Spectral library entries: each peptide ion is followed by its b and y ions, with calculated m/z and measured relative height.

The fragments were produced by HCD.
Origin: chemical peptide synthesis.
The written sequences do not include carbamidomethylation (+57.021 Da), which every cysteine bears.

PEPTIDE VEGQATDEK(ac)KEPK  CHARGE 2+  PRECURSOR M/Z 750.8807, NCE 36
	[147.113, 12] y1
	[229.118, 83] b2
	[244.166, 100] y2
	[286.140, 14] b3
	[373.208, 8] y3
	[414.198, 9] b4
	[458.243, 3] y7^2
	[485.235, 8] b5
	[501.303, 18] y4
	[508.767, 8] y8^2
	[544.285, 11] y9^2
	[636.825, 34] y11^2
	[671.409, 18] y5
	[701.346, 17] y12^2
	[800.451, 26] y6
	[915.478, 30] y7
	[1016.526, 59] y8
	[1087.563, 57] y9
	[1257.596, 4] b11
	[1272.643, 32] y11
	[1401.686, 3] y12

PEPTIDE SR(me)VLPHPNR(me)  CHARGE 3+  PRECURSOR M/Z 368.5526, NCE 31
	[189.135, 21] y1
	[200.619, 12] y3^2
	[235.658, 4] b4^2
	[258.156, 5] b2
	[269.148, 2] y4^2
	[284.184, 7] b5^2
	[303.178, 11] y2
	[317.675, 2] y5^2
	[352.714, 3] b6^2
	[357.224, 26] b3
	[400.230, 100] y3
	[401.240, 9] b7^2
	[470.309, 99] b4
	[537.289, 7] y4
	[567.361, 7] b5
	[634.342, 5] y5
	[704.420, 4] b6

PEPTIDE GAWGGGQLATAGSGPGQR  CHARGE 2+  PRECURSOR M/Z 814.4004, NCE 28
	[175.119, 7] y1
	[315.145, 8] b3
	[372.167, 13] b4
	[429.188, 8] b5
	[457.252, 14] y4
	[486.210, 12] b6
	[514.273, 26] y5
	[601.305, 14] y6
	[614.268, 12] b7
	[657.331, 10] y15^2
	[658.327, 57] y7
	[727.352, 20] b8
	[729.364, 44] y8
	[750.371, 37] y16^2
	[798.389, 13] b9
	[830.411, 85] y9
	[899.437, 6] b10
	[901.449, 100] y10
	[970.474, 6] b11
	[1014.533, 52] y11
	[1114.528, 2] b13
	[1142.591, 13] y12
	[1199.613, 15] y13
	[1256.634, 18] y14
	[1313.656, 20] y15

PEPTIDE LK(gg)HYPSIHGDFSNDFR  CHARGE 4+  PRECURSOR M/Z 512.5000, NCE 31
	[175.119, 8] y1
	[219.111, 2] y3^2
	[247.148, 3] b3^2
	[322.187, 100] y2
	[328.679, 3] b4^2
	[356.229, 6] b2
	[364.198, 4] b8^3
	[421.547, 9] b10^3
	[437.214, 25] y3
	[464.549, 2] y12^3
	[470.570, 2] b11^3
	[493.288, 32] b3
	[499.581, 2] b12^3
	[545.793, 6] b8^2
	[547.736, 15] y9^2
	[551.257, 33] y4
	[564.590, 11] y14^3
	[574.304, 3] b9^2
	[604.278, 5] y10^2
	[631.817, 25] b10^2
	[638.289, 21] y5
	[647.794, 6] y11^2
	[656.351, 7] b4
	[696.321, 48] y12^2
	[705.352, 13] b11^2
	[748.868, 6] b12^2
	[777.852, 11] y13^2
	[785.358, 13] y6
	[846.382, 10] y14^2
	[900.385, 4] y7
	[953.520, 4] b7
	[957.406, 19] y8
	[1094.465, 6] y9

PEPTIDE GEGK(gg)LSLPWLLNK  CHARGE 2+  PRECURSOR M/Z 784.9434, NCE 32
	[147.113, 11] y1
	[187.071, 8] b2
	[244.093, 5] b3
	[261.156, 34] y2
	[374.240, 33] y3
	[486.231, 24] b4
	[487.324, 20] y4
	[599.315, 19] b5
	[663.401, 5] y10^2
	[673.403, 5] y5
	[686.347, 8] b6
	[756.433, 4] y12^2
	[770.456, 100] y6
	[799.431, 17] b7
	[883.540, 23] y7
	[896.484, 3] b8
	[970.572, 75] y8
	[1082.563, 8] b9
	[1083.656, 53] y9
	[1195.647, 7] b10
	[1308.731, 5] b11

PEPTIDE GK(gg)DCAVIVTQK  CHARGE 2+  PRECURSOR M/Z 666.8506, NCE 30
	[147.113, 13] y1
	[275.171, 15] y2
	[300.167, 26] b2
	[376.219, 69] y3
	[415.194, 16] b3
	[429.711, 1] b7^2
	[475.287, 48] y4
	[575.224, 4] b4
	[588.372, 43] y5
	[638.340, 23] y10^2
	[646.261, 10] b5
	[687.440, 23] y6
	[745.330, 26] b6
	[758.477, 22] y7
	[858.414, 21] b7
	[918.508, 34] y8
	[957.482, 18] b8
	[1033.535, 100] y9
	[1058.530, 4] b9
	[1186.589, 2] b10